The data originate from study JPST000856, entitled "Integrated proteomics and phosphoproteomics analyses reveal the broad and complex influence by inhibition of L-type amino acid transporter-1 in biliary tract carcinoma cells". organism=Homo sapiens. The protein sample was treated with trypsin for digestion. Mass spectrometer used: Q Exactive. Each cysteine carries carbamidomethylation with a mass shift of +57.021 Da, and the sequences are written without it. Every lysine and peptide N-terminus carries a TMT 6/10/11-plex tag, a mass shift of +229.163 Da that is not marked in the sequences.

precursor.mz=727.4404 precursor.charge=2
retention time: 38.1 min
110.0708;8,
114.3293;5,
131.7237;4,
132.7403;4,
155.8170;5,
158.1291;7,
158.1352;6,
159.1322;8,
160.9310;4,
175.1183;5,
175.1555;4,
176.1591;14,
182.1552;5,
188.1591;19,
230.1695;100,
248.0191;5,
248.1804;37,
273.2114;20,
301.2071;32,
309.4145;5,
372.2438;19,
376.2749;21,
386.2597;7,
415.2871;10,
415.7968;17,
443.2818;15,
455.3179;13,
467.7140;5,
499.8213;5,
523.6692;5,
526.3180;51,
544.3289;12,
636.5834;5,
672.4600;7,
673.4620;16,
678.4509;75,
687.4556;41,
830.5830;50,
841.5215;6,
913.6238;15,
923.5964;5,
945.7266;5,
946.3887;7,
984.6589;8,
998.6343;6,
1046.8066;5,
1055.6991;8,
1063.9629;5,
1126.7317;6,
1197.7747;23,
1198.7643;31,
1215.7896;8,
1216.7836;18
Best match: AAAT[Phospho]PKK, 98%
Chemical formula: C54[13C]12H116N12[15N]3O18P
Calculated mass: 1452.8674 Da
Explained intensity: 51%
Bond coverage: 5 of 6
Taxon: Homo sapiens
Observed mass: 1452.866 Da
Annotated peaks:
110.0708;8 "unassigned",
114.3293;5 "unassigned",
131.7237;4 "unassigned",
132.7403;4 "unassigned",
155.8170;5 "unassigned",
158.1291;7 "unassigned",
158.1352;6 "unassigned",
159.1322;8 "unassigned",
160.9310;4 "unassigned",
175.1183;5 "unassigned",
175.1555;4 "unassigned",
176.1591;14 "unassigned",
182.1552;5 "unassigned",
188.1591;19 "unassigned",
230.1695;100 "whole tag",
248.0191;5 "unassigned",
248.1804;37 "unassigned",
273.2114;20 "a1",
301.2071;32 "b1",
309.4145;5 "unassigned",
372.2438;19 "b2",
376.2749;21 "y1",
386.2597;7 "unassigned",
415.2871;10 "a3",
415.7968;17 "unassigned",
443.2818;15 "b3",
455.3179;13 "unassigned",
467.7140;5 "unassigned",
499.8213;5 "unassigned",
523.6692;5 "unassigned",
526.3180;51 "b4-H3PO4",
544.3289;12 "unassigned",
636.5834;5 "unassigned",
672.4600;7 "unassigned",
673.4620;16 "unassigned",
678.4509;75 "parent-H3PO4++",
687.4556;41 "unassigned",
830.5830;50 "y3",
841.5215;6 "unassigned",
913.6238;15 "y4-H3PO4",
923.5964;5 "unassigned",
945.7266;5 "unassigned",
946.3887;7 "unassigned",
984.6589;8 "y5-H3PO4",
998.6343;6 "unassigned",
1046.8066;5 "unassigned",
1055.6991;8 "y6-H3PO4",
1063.9629;5 "unassigned",
1126.7317;6 "unassigned",
1197.7747;23 "unassigned",
1198.7643;31 "unassigned",
1215.7896;8 "unassigned",
1216.7836;18 "unassigned"